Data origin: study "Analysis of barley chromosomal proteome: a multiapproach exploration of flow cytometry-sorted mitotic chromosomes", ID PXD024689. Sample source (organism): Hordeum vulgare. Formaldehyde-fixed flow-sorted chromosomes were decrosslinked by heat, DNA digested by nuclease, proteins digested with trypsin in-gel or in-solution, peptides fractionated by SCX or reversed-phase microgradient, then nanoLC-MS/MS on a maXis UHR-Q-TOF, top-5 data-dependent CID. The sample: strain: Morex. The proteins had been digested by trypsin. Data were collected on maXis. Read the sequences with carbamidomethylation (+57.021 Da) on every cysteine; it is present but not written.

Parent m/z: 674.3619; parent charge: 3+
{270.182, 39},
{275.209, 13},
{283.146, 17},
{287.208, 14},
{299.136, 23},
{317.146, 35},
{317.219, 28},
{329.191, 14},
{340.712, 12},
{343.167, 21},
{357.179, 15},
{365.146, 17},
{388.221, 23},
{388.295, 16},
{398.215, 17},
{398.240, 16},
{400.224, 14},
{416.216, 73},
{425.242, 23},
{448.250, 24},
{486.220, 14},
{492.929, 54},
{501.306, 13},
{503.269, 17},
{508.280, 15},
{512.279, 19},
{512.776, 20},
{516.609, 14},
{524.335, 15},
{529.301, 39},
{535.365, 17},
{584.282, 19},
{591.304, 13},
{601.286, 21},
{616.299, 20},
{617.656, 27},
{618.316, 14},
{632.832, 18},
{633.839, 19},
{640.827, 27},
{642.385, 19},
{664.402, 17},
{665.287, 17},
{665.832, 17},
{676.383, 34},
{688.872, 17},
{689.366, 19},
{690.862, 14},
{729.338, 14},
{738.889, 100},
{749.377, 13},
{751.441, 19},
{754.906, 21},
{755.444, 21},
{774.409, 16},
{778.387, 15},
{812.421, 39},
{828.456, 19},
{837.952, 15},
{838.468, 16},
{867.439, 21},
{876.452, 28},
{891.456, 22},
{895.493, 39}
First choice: GLVQDLEKDQGSSEFLKK
Reliability: confident
Modified residues: none
Error: +8.0 ppm
Share of listed intensity explained: 33%
Backbone bonds with an ion: 13 of 17
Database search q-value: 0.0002
Order not shown by the fragments: G1-L2, L6-E7, K8-D9
Annotation:
{270.182, 39} "b3",
{275.209, 13} "y2",
{283.146, 17} "?",
{287.208, 14} "?",
{299.136, 23} "?",
{317.146, 35} "?",
{317.219, 28} "?",
{329.191, 14} "?",
{340.712, 12} "?",
{343.167, 21} "?",
{357.179, 15} "int QDL",
{365.146, 17} "?",
{388.221, 23} "?",
{388.295, 16} "y3",
{398.215, 17} "?",
{398.240, 16} "b4",
{400.224, 14} "?",
{416.216, 73} "?",
{425.242, 23} "?",
{448.250, 24} "y8 2+",
{486.220, 14} "int QDLE",
{492.929, 54} "?",
{501.306, 13} "?",
{503.269, 17} "y9-H2O 2+",
{508.280, 15} "?",
{512.279, 19} "y9 2+",
{512.776, 20} "y9 2+ isotope",
{516.609, 14} "?",
{524.335, 15} "?",
{529.301, 39} "?",
{535.365, 17} "y4",
{584.282, 19} "?",
{591.304, 13} "?",
{601.286, 21} "?",
{616.299, 20} "?",
{617.656, 27} "y16 3+",
{618.316, 14} "?",
{632.832, 18} "?",
{633.839, 19} "y11 2+",
{640.827, 27} "?",
{642.385, 19} "?",
{664.402, 17} "y5",
{665.287, 17} "?",
{665.832, 17} "?",
{676.383, 34} "?",
{688.872, 17} "?",
{689.366, 19} "y12-H2O 2+",
{690.862, 14} "?",
{729.338, 14} "?",
{738.889, 100} "?",
{749.377, 13} "?",
{751.441, 19} "y6",
{754.906, 21} "y13 2+",
{755.444, 21} "?",
{774.409, 16} "?",
{778.387, 15} "?",
{812.421, 39} "y14 2+",
{828.456, 19} "?",
{837.952, 15} "?",
{838.468, 16} "y7",
{867.439, 21} "y15-H2O 2+",
{876.452, 28} "y15 2+",
{891.456, 22} "?",
{895.493, 39} "y8"